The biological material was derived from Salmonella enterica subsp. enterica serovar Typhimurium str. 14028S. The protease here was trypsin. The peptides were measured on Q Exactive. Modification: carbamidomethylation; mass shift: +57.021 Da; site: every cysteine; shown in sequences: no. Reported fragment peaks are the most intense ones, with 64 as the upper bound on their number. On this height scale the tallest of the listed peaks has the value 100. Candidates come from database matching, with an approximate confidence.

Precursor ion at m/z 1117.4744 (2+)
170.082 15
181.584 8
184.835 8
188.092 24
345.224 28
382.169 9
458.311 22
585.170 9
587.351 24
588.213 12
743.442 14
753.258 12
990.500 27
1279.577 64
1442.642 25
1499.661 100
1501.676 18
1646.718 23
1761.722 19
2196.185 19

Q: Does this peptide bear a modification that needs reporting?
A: None to report.

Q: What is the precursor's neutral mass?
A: From (m/z − 1.00728) × 2 we get 2232.934 Da.

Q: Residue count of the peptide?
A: The peptide has 19 residues.

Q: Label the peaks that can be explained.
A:
- y3, 345.22
- y4, 458.31
- y5, 587.35
- y7, 743.44
- y9, 990.50
- y11, 1279.58
- y12, 1442.64
- y13, 1499.66
- y14, 1646.72
- b5, 588.21

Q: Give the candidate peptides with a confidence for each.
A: {"VEDEDFGYCESCGVEIGIR": "99%"}